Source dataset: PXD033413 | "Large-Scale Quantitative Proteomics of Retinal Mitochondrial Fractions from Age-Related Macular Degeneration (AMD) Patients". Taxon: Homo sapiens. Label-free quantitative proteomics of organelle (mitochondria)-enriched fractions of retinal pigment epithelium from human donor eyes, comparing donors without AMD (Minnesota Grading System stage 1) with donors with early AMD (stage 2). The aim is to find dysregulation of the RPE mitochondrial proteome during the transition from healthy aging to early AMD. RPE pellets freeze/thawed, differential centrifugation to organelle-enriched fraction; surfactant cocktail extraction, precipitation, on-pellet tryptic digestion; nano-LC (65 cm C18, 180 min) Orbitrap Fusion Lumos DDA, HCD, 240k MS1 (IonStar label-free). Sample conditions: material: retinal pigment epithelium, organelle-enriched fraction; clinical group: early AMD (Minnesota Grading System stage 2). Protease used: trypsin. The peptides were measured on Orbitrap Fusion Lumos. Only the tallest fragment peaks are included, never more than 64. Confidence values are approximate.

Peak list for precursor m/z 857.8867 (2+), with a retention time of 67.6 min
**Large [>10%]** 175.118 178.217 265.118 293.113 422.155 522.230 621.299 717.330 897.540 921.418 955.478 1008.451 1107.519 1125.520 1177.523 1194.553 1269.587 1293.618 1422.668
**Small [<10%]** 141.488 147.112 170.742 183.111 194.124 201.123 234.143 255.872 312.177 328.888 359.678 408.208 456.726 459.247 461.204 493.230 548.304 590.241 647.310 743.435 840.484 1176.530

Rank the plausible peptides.
YEEVSVSGFEEFHR - very high

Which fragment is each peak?
175.118: y1, 265.118: a2, 293.113: b2, 312.177: y2, 422.155: b3, 459.247: y3, 590.241: b5-H2O, 647.310: y11^2, 717.330: y5, 921.418: y7, 1008.451: y8, 1107.519: y9, 1176.530: y10-H2O, 1177.523: y10-NH3, 1194.553: y10, 1293.618: y11, 1422.668: y12
Apparently also in the isolation window: RSYDVPPPPMEPDHPFYSNISK [z=3] - 147.112: y1, 234.143: y2, 522.230: b4, 548.304: y5, 621.299: b5, 1269.587: b11